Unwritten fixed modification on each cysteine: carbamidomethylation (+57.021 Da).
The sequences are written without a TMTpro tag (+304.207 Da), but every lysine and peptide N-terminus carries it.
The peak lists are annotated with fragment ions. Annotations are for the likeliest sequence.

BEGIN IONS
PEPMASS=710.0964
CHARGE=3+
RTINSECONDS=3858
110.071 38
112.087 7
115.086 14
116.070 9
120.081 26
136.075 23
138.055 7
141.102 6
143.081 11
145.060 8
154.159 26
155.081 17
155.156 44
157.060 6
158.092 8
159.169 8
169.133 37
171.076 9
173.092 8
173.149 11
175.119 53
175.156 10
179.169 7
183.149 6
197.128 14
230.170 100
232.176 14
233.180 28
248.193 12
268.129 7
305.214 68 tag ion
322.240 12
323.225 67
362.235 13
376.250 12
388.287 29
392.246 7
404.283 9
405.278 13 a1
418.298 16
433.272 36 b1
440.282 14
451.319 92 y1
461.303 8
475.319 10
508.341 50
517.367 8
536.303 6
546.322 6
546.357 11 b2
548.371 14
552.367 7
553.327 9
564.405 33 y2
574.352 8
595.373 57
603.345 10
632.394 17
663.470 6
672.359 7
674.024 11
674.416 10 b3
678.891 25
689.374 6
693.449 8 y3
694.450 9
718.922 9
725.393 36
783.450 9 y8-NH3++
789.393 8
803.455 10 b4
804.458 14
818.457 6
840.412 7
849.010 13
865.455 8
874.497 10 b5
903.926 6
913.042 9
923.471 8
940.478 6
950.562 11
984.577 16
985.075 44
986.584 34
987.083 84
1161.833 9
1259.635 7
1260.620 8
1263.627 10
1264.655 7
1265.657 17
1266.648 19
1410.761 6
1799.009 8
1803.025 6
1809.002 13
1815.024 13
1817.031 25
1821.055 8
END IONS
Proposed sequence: QLQEAEKELK (probable)
Chemical formula: C76[13C]21H165N17[15N]6O28 | Share of listed intensity explained: 17% | Backbone bonds with an ion: 8 of 9 | Source protein: Laminin subunit gamma-1 (LAMC1, P11047) | Location: 1467-1476 | Taxon: Homo sapiens | Precursor neutral mass: 2127.267 Da | Order taken from the database: E6-K7

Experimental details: Origin (species): Homo sapiens. Digestion protease: trypsin. Tandem mass spectra were obtained on Orbitrap Exploris 480 by means of HCD fragmentation.